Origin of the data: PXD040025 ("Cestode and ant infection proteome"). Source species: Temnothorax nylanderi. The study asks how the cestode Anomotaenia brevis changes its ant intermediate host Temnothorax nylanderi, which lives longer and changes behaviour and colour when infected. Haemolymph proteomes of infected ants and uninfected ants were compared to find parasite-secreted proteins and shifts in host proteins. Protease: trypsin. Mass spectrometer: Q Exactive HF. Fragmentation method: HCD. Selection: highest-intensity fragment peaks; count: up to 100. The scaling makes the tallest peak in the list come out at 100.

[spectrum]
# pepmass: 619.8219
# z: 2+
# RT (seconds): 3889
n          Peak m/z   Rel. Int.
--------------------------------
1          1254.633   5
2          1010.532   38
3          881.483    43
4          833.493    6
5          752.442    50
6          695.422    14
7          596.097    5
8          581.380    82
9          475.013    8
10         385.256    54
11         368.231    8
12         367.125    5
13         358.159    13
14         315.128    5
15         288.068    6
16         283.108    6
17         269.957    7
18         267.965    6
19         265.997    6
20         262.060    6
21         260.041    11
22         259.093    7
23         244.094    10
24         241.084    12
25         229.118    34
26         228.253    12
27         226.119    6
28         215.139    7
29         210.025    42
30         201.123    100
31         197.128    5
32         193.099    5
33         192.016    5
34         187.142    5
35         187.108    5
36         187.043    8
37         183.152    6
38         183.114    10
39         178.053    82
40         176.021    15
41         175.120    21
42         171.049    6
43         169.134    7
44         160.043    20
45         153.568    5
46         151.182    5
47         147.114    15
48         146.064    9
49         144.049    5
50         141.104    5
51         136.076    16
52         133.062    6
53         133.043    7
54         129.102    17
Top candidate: DLEEGNPVPLR - firm, 99%
PTMs: none
Matched intensity: 54%
Bonds covered: 7 of 10
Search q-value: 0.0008
Observed mass: 1237.629 Da
Peaks accounted for: 169.134 int PV-CO, 175.120 y1, 197.128 int PV, 201.123 a2, 229.118 b2, 241.084 int EE-H2O, 259.093 int EE, 358.159 b3, 368.231 y3-NH3, 385.256 y3, 581.380 y5, 695.422 y6, 752.442 y7, 881.483 y8, 1010.532 y9